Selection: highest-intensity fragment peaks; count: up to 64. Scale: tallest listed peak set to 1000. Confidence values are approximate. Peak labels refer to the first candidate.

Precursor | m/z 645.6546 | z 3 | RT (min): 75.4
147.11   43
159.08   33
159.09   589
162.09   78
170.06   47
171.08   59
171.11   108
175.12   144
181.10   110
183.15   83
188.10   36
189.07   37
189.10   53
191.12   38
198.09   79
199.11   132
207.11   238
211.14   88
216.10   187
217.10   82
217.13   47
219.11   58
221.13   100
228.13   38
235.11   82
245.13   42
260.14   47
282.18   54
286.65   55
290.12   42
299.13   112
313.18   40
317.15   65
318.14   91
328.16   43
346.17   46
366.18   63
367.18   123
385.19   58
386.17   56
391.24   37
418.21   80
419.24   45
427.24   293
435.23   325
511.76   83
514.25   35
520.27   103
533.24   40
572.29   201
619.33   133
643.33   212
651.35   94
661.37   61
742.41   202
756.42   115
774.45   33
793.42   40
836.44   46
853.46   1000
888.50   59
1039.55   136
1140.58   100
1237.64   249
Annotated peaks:
ion	m/z
y7	853.46
immonium W	159.09
y3	435.23
y7 2+	427.24
y10	1237.64
a2	207.11
y5	643.33
y4	572.29
TN internal	216.10
y1	175.12
y8	1039.55
y10 2+	619.33
PT internal	199.11
PTW-H2O internal	367.18
y6	756.42
PT-H2O internal	181.10
PT-CO internal	171.11
y8 2+	520.27
y9	1140.58
b3-H2O	318.14
PL internal	211.14
PL-CO internal	183.15
y8-NH3 2+	511.76
b2	235.11
b2-H2O	217.10
y3-NH3	418.21
TN-H2O internal	198.09
PTW internal	385.19
y4 2+	286.65
PLA internal	282.18
FP-CO internal	217.13
TFP internal	346.17
y7-NH3	836.44
PLAH internal	419.24
TFP-H2O internal	328.16
FP internal	245.13
b5-H2O	533.24
TN-CO internal	188.10
First choice: FSTNTFPTWPLAHPYR
Match confidence: 0.99
Calculated mass: 1933.9475 Da
Precursor error: -2.9 ppm
Intensity explained: 78%
Bonds covered: 10 of 15
Protein match: Glutamate synthase [NADPH] large chain (gltB, A0A0K2GHL8)
Location: 235-250
Taxon: Nitrospira moscoviensis
Neutral mass: 1933.942 Da
Order not fixed by the main ion series: F1-S2, T3-F6, P14-Y15

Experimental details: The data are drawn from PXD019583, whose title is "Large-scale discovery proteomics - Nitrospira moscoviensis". The specimen is from Nitrospira moscoviensis. Sample conditions: run type: fraction series; strain: M-1; genome: NZ_CP011801.1; material: cells; medium: NOB mineral salts medium with nitrite; setting: membrane bioreactor, steady state; extract: soluble protein fraction, high pH reversed-phase fractionated; fraction: high pH fraction 8. Enzyme used for proteolysis: trypsin. Analysis was carried out on Q Exactive.